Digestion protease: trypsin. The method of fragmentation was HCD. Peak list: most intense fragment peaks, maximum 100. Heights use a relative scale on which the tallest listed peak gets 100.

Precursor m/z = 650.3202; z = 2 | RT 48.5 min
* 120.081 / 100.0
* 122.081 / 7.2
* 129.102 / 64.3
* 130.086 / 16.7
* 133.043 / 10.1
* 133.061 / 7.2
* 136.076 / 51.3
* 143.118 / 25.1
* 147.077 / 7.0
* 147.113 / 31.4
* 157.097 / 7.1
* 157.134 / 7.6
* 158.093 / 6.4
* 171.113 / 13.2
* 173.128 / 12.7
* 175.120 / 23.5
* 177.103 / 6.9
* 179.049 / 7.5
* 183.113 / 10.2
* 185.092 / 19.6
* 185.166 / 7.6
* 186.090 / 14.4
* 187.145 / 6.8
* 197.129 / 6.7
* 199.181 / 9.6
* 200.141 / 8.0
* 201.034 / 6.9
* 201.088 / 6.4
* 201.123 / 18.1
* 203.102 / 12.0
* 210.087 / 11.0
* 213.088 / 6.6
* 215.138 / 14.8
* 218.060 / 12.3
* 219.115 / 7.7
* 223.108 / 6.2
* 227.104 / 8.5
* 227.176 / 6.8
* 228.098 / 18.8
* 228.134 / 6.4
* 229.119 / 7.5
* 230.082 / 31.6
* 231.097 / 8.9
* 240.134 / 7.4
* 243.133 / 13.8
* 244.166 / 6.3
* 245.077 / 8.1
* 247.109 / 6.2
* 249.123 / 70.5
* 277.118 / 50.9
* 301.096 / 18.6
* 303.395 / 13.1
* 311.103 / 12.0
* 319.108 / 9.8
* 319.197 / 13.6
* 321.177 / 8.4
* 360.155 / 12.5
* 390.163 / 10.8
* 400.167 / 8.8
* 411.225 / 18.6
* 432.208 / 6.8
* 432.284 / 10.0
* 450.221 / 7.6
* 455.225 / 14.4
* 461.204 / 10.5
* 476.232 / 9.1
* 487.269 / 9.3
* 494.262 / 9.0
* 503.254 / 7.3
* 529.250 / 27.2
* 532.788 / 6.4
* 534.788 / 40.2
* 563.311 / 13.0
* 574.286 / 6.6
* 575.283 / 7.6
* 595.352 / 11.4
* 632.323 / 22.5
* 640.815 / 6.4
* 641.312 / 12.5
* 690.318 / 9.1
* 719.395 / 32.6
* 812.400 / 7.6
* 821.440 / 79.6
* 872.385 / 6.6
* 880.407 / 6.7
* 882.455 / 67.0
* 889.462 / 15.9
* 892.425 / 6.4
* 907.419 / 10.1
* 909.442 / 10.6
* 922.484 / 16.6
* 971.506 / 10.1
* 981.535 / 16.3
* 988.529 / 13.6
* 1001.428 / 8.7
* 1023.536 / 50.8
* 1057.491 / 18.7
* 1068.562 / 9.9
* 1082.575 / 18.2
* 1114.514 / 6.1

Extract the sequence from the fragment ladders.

The 2+ precursor ion, m/z 650.3202, has neutral mass 1298.626 Da.

The y series goes from the C-terminus, and its starting value is water plus a proton (19.018):
y1 147.113: +128.095 = K
y3 321.177: +174.064 = perhaps S + S
y4 450.221: +129.044 = E
y5 563.311: +113.090 = L/I
y ion 719.395: +156.084 = tentatively R, or G + V, order unknown
y ion 882.455: +163.060 = Y
y ion 981.535: +99.080 = V
y ion 1082.575: +101.040 = T
From: last y ion; to: whole peptide (MH+); difference: 217.06 = tentatively C(+57.02) + G, order unknown

We read the b series from the N-terminus, starting from a proton (1.007):
b2 218.060: +217.053 = tentatively C(+57.02) + G, order unknown
b3 319.108: +101.048 = T

Putting the steps together: [217.053 Da]TVY[156.084 Da]LE[174.064 Da]K. This is not a full sequence. I and L are not distinguished.

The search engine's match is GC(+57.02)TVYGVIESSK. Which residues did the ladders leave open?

The gap of 217.053 is GC(+57.02), calculated 217.052.
The gap of 156.084 is GV, calculated 156.090.
The gap of 174.064 is SS, calculated 174.064.
The peptide's calculated mass is 1298.618 Da.

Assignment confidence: very strong
Peak labels: y1-H2O+ 129.102; y1-NH3+ 130.086; imm(C(cam)) 133.043; imm(Y) 136.076; y1+ 147.113; b2+ 218.060; b3-H2O+ 301.096; b3+ 319.108; y3+ 321.177; b4-H2O+ 400.167; y4-H2O+ 432.208; y4+ 450.221; y10-H2O++ 532.788; y5+ 563.311; parent-H2O++ 641.312; y7+ 719.395; y8+ 882.455; y9+ 981.535; y10+ 1082.575